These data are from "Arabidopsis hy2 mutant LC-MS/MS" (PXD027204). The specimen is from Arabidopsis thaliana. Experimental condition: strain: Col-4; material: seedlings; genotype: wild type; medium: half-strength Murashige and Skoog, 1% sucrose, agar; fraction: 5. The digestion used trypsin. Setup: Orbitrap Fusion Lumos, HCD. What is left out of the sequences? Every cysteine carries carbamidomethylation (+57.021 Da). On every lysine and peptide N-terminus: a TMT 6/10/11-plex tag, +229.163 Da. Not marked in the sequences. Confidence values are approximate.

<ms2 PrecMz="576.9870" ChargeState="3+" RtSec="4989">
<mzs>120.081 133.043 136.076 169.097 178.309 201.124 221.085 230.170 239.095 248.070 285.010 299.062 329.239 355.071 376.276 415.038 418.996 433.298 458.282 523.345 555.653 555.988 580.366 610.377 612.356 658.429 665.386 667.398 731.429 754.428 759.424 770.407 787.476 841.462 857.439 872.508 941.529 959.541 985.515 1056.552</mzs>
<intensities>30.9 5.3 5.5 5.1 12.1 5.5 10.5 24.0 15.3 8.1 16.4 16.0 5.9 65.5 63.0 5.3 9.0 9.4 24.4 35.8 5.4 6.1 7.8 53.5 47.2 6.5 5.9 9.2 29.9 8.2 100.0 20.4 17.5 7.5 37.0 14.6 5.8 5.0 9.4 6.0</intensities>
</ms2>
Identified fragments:
| m/z | ion |
|---|---|
| 120.081 | imm F |
| 133.043 | imm C(cam) |
| 201.124 | int IS |
| 230.170 | intact tag |
| 248.070 | int SC |
| 329.239 | b1 |
| 376.276 | y1 |
| 458.282 | b2 |
| 523.345 | y2 |
| 610.377 | y3 |
| 612.356 | b4 |
| 731.429 | a5 |
| 759.424 | b5 |
| 770.407 | y4 |
| 857.439 | y5 |
| 872.508 | b6 |
| 941.529 | b7-H2O |
| 959.541 | b7 |
Plausible peptides:
1. VEPGFISCSFK | very strong
Calculated mass: 1727.9322 Da
Share of listed intensity explained: 67%
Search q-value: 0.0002
Order not fixed by the main ion series: P3-G4